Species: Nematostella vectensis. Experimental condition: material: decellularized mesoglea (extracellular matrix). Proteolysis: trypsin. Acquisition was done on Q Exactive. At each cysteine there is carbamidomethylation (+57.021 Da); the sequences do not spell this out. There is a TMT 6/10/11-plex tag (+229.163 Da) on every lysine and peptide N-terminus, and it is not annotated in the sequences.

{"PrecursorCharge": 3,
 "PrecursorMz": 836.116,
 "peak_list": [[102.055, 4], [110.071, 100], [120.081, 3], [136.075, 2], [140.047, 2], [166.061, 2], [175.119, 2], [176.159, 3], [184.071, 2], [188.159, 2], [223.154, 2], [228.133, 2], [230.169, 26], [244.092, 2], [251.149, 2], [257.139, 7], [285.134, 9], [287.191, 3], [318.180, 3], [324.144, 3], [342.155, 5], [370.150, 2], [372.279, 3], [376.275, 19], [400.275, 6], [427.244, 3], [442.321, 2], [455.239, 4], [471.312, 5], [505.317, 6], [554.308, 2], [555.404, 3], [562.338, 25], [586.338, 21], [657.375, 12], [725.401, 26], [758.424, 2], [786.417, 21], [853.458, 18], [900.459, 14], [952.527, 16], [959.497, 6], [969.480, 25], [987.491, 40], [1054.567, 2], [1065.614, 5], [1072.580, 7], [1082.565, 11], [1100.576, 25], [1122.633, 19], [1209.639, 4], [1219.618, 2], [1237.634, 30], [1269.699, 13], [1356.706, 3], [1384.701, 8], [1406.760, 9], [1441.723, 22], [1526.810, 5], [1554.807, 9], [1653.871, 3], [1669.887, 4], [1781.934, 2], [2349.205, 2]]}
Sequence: GIADAENSIHFGLVQYGEK
Conf.: near certain, 99%
Elemental formula: C107[13C]8H178N26[15N]2O34 | Bond coverage: 18 of 18 | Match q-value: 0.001 | Observed mass: 2505.326 Da | Stretches of unproven order: none
Peaks accounted for: 376.275 = y1, 505.317 = y2, 562.338 = y3, 725.401 = y4, 853.458 = y5, 952.527 = y6, 1065.614 = y7, 1122.633 = y8, 1269.699 = y9, 1406.760 = y10, 287.191 = b1, 400.275 = b2, 471.312 = b3, 586.338 = b4, 657.375 = b5, 786.417 = b6, 900.459 = b7, 987.491 = b8, 1100.576 = b9, 1237.634 = b10, 1384.701 = b11, 1441.723 = b12, 1554.807 = b13, 1653.871 = b14, 1781.934 = b15, 969.480 = b8-18, 1082.565 = b9-18, 1219.618 = b10-18, 372.279 = a2, 758.424 = a6, 959.497 = a8, 1072.580 = a9, 1209.639 = a10, 1356.706 = a11, 1526.810 = a13, 223.154 = int(IH-28), 228.133 = int(VQ), 244.092 = int(EN), 251.149 = int(IH), 257.139 = int(HF-28), 285.134 = int(HF), 318.180 = int(FGL), 342.155 = int(HFG), 455.239 = int(IHFG), 102.055 = E immonium, 110.071 = H immonium, 120.081 = F immonium, 136.075 = Y immonium, 230.169 = tag ion